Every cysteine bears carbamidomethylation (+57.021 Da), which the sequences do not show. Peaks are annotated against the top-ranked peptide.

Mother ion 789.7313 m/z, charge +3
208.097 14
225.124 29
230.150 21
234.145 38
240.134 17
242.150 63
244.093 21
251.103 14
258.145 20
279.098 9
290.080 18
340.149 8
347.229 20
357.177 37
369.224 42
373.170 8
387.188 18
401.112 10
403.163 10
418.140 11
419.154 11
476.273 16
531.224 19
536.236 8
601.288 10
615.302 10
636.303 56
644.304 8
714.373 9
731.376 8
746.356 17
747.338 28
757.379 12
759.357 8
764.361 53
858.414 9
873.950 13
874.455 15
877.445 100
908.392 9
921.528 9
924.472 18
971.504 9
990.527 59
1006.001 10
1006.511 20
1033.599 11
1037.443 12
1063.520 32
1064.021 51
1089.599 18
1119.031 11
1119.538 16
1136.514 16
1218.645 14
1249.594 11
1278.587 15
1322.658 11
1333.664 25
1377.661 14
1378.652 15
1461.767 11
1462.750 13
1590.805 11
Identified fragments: {"b2-NH3+": 225.124, "EK-CO internal": 230.150, "y2+": 234.145, "EK-H2O internal": 240.134, "b2+": 242.150, "QD internal": 244.093, "DY-CO internal": 251.103, "EK internal": 258.145, "DY internal": 279.098, "CE internal": 290.080, "b3-NH3+": 340.149, "y3+": 347.229, "b3+": 357.177, "EKD internal": 373.170, "TGVE internal": 387.188, "CEI internal": 403.163, "QCE internal": 418.140, "y4+": 476.273, "LQCE internal": 531.224, "y5+": 636.303, "y6-H2O+": 746.356, "y6-NH3+": 747.338, "y6+": 764.361, "y15++": 873.950, "y15++ M+1": 874.455, "y7+": 877.445, "y16++": 924.472, "y8+": 990.527, "y17++": 1006.001, "y17++ M+1": 1006.511, "y18++": 1063.520, "y18++ M+1": 1064.021, "y9+": 1089.599, "y19-NH3++": 1119.031, "y19-NH3++ M+1": 1119.538, "y10+": 1218.645, "b11+": 1278.587, "y11+": 1333.664, "b12+": 1377.661, "y12+": 1461.767, "y13+": 1590.805}
Match: LQDYTGVEKDEVILQCEISK
Certainty: 99%
Monoisotopic mass: 2366.1675 Da; Matched intensity: 78%; Bonds covered: 16 of 19; Measured neutral mass: 2366.172 Da

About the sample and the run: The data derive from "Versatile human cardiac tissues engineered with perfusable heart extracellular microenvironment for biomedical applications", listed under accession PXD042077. The sample was sourced from Sus scrofa domesticus. The sample: material: decellularized heart extracellular matrix hydrogel. The peptides result from digestion with trypsin. Which instrument and fragmentation? Q Exactive HF and HCD.